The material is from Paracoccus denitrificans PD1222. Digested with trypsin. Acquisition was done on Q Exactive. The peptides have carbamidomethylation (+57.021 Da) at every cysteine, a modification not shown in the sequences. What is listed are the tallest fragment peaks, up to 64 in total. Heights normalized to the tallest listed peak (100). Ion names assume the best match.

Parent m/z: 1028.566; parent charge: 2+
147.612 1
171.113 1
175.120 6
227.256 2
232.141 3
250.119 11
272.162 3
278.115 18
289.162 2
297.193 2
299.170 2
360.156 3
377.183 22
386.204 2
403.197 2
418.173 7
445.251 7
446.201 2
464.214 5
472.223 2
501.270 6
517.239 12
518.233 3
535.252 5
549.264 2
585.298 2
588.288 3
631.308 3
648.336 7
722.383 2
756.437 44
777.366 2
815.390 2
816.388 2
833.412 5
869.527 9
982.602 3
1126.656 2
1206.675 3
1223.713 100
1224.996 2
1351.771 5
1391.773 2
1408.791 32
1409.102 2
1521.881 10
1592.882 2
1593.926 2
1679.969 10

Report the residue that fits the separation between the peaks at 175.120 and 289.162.
It works out to 114.042, which fits asparagine (N) (residue mass 114.043).

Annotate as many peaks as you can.
internal LG: 171.113
y(1): 175.120
a(2): 250.119
internal SAL: 272.162
b(2): 278.115
y(2): 289.162
internal LGQ: 299.170
b(3)-NH3: 360.156
b(3): 377.183
y(4): 445.251
b(4)-H2O: 446.201
b(4): 464.214
b(5)-H2O: 517.239
b(5)-NH3: 518.233
b(5): 535.252
b(6)-NH3: 631.308
b(6): 648.336
y(7): 756.437
b(8)-NH3: 816.388
b(8): 833.412
y(8): 869.527
y(9): 982.602
y(11): 1126.656
y(12)-NH3: 1206.675
y(12): 1223.713
y(13): 1351.771
y(14)-NH3: 1391.773
y(14): 1408.791
y(15): 1521.881
y(17): 1679.969

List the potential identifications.
NYVSALGQPGSIIPTLGVNR - 0.99

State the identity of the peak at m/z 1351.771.
The annotation at m/z 1351.771 is y(13), which stands for the last 13 residues (QPGSIIPTLGVNR), charge 1+.

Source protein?
Peptidase inhibitor I78 family protein (Pden_2623, A1B5B6), residues 75 to 94.

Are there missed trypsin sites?
There are none.